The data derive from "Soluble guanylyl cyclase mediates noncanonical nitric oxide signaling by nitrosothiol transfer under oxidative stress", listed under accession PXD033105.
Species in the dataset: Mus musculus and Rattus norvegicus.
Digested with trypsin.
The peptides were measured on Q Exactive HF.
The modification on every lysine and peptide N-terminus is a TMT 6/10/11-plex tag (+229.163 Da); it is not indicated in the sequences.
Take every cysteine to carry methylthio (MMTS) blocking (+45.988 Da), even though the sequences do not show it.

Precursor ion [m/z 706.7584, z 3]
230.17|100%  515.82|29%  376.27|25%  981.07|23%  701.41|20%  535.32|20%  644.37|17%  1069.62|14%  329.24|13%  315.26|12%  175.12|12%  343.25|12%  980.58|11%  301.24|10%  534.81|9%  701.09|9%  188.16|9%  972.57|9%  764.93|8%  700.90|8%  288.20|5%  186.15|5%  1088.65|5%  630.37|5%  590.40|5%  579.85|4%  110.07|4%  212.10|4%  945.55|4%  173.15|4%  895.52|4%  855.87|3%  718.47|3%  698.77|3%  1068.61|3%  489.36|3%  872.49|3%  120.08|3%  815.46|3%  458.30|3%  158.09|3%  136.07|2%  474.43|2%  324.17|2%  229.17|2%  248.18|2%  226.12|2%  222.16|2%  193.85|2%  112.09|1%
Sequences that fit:
1) VQTKDQEIQTLK | 0.99
Modified residues: only the fixed ones
Monoisotopic mass: 2117.2665 Da
Share of listed intensity explained: 53%
Bond coverage: 9 of 11
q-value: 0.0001
Observed mass: 2117.253 Da
Stretches of unproven order: Q2-K4
What each peak is: y1 (376.27); y2 (489.36); y3 (590.40); y4 (718.47); y7 (1088.65); y11++ (895.52); b1 (329.24); b4++ (458.30); b5++ (515.82); b6++ (579.85); b7++ (644.37); b8++ (700.90); b9++ (764.93); b10++ (815.46); a1 (301.24); parent-NH3+++ (701.09); tag ion (230.17)